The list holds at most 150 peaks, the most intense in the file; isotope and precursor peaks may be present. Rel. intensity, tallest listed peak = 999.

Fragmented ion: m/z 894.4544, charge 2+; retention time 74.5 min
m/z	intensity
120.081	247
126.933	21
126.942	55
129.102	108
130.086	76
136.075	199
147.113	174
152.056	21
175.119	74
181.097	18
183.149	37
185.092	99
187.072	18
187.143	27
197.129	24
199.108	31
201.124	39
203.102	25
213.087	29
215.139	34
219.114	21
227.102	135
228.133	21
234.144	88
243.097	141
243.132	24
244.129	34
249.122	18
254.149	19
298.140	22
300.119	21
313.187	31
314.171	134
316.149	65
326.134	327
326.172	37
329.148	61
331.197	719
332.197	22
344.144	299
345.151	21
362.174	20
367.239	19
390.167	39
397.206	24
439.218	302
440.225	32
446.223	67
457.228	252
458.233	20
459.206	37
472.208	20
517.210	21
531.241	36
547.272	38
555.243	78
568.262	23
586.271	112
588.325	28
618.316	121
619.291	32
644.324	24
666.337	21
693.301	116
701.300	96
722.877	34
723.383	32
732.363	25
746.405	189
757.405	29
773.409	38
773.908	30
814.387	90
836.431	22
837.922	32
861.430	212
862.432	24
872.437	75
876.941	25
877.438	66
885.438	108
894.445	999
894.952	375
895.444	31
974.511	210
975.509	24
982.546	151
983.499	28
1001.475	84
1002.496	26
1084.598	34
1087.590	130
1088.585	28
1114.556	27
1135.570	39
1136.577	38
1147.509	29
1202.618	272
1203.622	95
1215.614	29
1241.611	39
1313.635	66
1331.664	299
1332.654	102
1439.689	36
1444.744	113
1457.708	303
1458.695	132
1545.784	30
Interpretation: (+42.01)-AETLEDLIDKATDPSK [90%]
Modifications: acetylation on the N-terminus; Elemental formula: C76H126N18O31; Precursor mass error: +5.9 ppm; Backbone bonds with an ion: 15 of 15; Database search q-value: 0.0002
Interpreted peaks: 894.445 is precursor++, 331.197 is y3, 894.952 is precursor++ 13C, 326.134 is b3-H2O, 1457.708 is b13, 439.218 is b4-H2O, 1331.664 is y12, 344.144 is b3, 1202.618 is y11, 457.228 is b4, 861.430 is y8, 974.511 is y9, 746.405 is y7, 147.113 is y1, 243.097 is b2, 314.171 is y3-NH3, 1087.590 is y10, 618.316 is y6, 1444.744 is y13, 586.271 is b5, 129.102 is y1-H2O, 885.438 is precursor-H2O++, 185.092 is int. PS, 701.300 is b6, 1203.622 is y11 13C, 814.387 is b7, 234.144 is y2, 130.086 is y1-NH3, 446.223 is y4, 316.149 is a3, 1241.611 is b11, 547.272 is y5, 773.409 is y14++, 459.206 is int. TLED, 1439.689 is b13-H2O, 244.129 is int. DK, 722.877 is y13++, 215.139 is int. TL, 723.383 is y13++ 13C, 837.922 is y15++, 440.225 is b4-H2O 13C, 313.187 is y3-H2O, 1545.784 is y14, 773.908 is y14++ 13C, 213.087 is int. DP, 1088.585 is y10 13C, 187.143 is int. TL-CO, 197.129 is int. TL-H2O, 862.432 is y8 13C, 975.509 is y9 13C, 243.132 is int. LE, 568.262 is b5-H2O, 300.119 is int. DPS, 666.337 is y12++, 345.151 is b3 13C, 458.233 is b4 13C

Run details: The peptides come from proteins digested with trypsin. Which fragmentation method? HCD.